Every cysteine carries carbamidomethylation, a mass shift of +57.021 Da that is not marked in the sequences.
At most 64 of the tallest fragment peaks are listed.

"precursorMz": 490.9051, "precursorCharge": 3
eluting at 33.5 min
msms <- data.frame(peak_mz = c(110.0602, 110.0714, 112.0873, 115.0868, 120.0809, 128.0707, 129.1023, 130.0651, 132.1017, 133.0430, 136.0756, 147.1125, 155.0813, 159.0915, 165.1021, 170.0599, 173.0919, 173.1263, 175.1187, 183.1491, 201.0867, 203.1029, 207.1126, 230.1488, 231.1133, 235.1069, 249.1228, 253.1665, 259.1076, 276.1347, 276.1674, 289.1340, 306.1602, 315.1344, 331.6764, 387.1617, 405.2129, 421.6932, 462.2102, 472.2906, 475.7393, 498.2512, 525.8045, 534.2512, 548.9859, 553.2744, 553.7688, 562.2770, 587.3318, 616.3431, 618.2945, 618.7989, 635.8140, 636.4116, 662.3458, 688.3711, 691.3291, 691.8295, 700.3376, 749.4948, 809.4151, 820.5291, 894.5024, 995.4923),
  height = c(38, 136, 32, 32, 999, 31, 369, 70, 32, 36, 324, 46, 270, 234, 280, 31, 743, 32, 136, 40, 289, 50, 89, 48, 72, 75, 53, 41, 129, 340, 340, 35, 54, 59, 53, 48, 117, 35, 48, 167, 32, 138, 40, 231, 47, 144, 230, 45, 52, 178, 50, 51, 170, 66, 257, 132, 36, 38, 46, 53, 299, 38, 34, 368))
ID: AEFQWFKEETR
Certainty: near certain
Backbone bonds with an ion: 10 of 10
Source protein: Opioid-binding protein/cell adhesion molecule (OPCML, Q14982)
Protein positions: 252-262
Species: Homo sapiens
Order not fixed by the main ion series: none
Peaks accounted for:
- 112.09: imm(R-NH3)
- 120.08: imm(F)
- 159.09: imm(W)
- 173.09: a2
- 175.12: y1
- 201.09: b2
- 276.13: FQ internal
- 276.17: y2
- 331.68: y5^2
- 405.21: y3
- 462.21: FQW internal
- 498.25: y7^2
- 534.25: y4
- 553.27: y8-H2O^2
- 553.77: y8-NH3^2
- 562.28: y8^2
- 635.81: y9^2
- 662.35: y5
- 691.33: y10-H2O^2
- 691.83: y10-H2O^2+i
- 700.34: y10^2
- 809.42: y6
- 995.49: y7

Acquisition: Organism: Homo sapiens. The sample: material: urine; clinical group: healthy; extract: protein fraction (ultrafiltration retentate, digested); fraction: fraction 7-9; method: LC-MS/MS, Q Exactive. Fragmentation was done with HCD.